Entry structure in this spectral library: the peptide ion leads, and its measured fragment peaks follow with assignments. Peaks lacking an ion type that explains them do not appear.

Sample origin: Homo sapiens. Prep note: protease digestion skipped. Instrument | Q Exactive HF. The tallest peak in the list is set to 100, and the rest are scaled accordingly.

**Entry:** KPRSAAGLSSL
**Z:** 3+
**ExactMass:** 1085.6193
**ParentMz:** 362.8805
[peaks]
84.082 22 "immonium K-NH3"
86.097 100 "immonium L/I"
129.066 3 "internal AG"
132.102 36 "y1+"
201.124 4 "y2-H2O+"
219.135 9 "y2+"
235.145 5 "b4++"
306.186 1 "b6++"
341.196 1 "internal PRS"
478.270 1 "b10++"
540.291 3 "internal PRSAAG"
611.364 1 "b6+"
651.354 4 "b7-NH3+"
668.385 30 "b7+"
753.474 28 "a8+"
781.472 21 "b8+"
840.505 5 "a9+"
850.489 26 "b9-H2O+"
868.502 12 "b9+"
937.520 2 "b10-H2O+"
END
Est. probability: 99%

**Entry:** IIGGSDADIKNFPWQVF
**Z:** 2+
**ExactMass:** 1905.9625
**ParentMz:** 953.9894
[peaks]
159.092 5 "immonium W"
166.086 19 "y1+"
199.181 100 "a2+"
200.139 5 "internal QV-CO"
227.175 33 "b2+"
228.134 7 "internal QV"
256.144 5 "internal PW-CO"
262.119 3 "internal NF"
265.155 15 "y2+"
284.140 21 "internal PW"
284.197 6 "b3+"
315.145 5 "internal WQ"
315.167 3 "internal IGGS"
317.110 7 "internal GGSD"
375.203 16 "y3-H2O+"
393.212 4 "y3+"
412.199 51 "internal PWQ"
511.266 24 "internal PWQV"
543.279 4 "b6+"
676.344 34 "y5+"
729.340 42 "b8+"
757.889 4 "b14++"
824.418 5 "b9-H2O+"
1065.549 37 "y8+"
1178.632 21 "y9+"
1231.628 42 "b12+"
END
Est. probability: 99%